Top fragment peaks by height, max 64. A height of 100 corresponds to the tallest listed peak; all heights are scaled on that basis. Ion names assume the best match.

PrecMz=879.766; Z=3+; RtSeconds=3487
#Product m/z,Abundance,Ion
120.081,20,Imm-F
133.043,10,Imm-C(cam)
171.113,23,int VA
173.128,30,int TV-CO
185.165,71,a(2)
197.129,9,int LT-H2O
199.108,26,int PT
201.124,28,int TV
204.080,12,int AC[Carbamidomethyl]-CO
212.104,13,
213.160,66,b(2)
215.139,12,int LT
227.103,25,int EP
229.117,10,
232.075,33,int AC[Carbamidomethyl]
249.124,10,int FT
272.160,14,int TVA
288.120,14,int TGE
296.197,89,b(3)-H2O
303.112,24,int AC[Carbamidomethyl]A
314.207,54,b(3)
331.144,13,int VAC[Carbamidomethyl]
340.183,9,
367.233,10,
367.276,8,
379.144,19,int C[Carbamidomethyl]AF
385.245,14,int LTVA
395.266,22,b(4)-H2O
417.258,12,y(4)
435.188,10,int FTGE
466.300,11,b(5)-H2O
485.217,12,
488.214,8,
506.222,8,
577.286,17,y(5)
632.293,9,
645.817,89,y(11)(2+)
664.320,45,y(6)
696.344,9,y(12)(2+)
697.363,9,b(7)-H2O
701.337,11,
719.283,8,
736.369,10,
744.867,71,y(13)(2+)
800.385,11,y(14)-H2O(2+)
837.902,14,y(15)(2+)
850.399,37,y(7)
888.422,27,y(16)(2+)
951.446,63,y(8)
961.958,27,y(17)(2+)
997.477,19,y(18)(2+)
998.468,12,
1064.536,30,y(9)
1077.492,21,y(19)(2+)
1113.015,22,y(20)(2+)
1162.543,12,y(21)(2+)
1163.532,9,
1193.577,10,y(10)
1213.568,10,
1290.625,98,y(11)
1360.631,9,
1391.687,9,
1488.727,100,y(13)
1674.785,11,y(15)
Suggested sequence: VLTVAC[Carbamidomethyl]AFTGEPTPEITWSC[Carbamidomethyl]GGRK
Confidence: 0.99
Other candidates: none in contention
Modifications: carbamidomethylation on C6 and carbamidomethylation on C20 | Bond coverage: 18 of 23 | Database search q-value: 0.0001 | Taxon: Mus musculus | Order taken from the database: V1-L2, G10-E11, G21-K24

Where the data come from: Origin (species): Mus musculus. Sample details: strain: PWK/PhJ; material: heart. Proteolysis: trypsin. Acquired on Orbitrap Exploris 480 with HCD.